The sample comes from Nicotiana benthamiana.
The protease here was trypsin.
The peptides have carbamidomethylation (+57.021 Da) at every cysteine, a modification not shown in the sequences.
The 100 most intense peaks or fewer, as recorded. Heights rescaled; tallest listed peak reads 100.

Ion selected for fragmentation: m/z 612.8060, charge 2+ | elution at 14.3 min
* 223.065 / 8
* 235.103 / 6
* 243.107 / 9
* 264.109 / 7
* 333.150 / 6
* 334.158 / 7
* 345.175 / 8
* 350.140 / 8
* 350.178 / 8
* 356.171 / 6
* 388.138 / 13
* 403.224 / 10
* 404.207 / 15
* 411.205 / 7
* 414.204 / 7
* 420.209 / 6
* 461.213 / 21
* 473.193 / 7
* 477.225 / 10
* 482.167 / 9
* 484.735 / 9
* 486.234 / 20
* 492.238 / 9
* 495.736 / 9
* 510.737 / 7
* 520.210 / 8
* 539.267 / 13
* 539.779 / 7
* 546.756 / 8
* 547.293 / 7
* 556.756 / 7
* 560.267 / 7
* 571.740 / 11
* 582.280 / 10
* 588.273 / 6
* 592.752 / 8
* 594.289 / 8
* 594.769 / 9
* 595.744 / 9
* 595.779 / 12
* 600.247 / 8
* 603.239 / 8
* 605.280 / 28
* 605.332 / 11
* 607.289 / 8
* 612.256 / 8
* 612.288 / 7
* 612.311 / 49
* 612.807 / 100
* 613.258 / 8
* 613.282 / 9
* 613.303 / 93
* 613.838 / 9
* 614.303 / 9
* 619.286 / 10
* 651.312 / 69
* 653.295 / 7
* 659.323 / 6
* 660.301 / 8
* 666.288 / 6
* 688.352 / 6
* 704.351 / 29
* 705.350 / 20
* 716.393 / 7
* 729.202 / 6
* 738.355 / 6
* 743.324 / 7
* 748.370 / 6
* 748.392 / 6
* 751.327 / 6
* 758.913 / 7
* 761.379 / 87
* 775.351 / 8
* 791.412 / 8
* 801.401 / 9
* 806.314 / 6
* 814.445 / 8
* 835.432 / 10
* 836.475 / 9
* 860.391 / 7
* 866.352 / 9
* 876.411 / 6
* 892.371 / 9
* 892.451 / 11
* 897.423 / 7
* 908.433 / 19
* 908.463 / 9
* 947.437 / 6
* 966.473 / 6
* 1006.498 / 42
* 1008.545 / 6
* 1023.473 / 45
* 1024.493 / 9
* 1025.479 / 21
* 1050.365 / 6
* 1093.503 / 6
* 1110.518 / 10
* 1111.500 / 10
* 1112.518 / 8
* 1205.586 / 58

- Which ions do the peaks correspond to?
  333.150 [b3] | 461.213 [b4] | 539.267 [y10^2] | 612.807 [p^2] | 613.303 [p^2 isotope] | 651.312 [y6] | 775.351 [b7-17] | 892.451 [y8] | 1006.498 [y9]

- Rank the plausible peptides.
  1) FANQIMSTGQK (confidence 0.98)

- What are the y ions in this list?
  y6, y8, y9 and y10.

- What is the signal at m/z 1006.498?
  At m/z 1006.498 the ion is y9, which denotes the last 9 residues (NQIMSTGQK), charge 1+.

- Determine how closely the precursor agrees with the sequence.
  By calculation the m/z is 612.8057, which means an error of +0.5 ppm.

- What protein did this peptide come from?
  Vesicle-fusing ATPase (LOC104212421, A0A1U7VCD0, Nicotiana sylvestris), residues 132 to 142 (shared; other genes: 2).